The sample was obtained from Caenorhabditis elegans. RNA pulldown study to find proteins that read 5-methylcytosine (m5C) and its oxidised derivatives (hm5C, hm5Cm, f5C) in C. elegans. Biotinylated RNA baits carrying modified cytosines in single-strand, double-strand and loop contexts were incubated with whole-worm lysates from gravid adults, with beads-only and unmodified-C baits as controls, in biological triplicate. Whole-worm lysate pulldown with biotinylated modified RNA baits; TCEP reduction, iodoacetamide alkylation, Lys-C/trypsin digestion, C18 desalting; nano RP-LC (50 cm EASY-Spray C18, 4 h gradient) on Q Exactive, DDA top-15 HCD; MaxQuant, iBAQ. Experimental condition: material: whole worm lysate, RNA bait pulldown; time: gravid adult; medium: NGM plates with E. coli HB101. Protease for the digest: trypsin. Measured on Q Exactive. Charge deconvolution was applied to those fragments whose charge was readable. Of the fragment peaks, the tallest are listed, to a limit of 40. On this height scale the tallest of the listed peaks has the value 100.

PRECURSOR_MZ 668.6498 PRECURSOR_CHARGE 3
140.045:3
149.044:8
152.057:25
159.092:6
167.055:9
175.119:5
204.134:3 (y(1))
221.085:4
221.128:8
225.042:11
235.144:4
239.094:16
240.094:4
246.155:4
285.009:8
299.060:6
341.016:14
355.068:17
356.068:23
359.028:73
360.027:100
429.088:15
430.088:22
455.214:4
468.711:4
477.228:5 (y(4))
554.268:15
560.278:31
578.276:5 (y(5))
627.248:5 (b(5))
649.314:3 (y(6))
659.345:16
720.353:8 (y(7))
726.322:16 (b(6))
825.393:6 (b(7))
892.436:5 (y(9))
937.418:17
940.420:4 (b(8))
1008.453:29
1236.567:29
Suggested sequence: C[+57.0215]HDTLVVDTATAAATSGEK[+57.0215] (confidence 0.25) / C[+57.0215]HDTLVVDTATAAATSGE[+57.0215]K (confidence 0.15)
The peaks do not settle the modification site.
Measured neutral mass: 2002.928 Da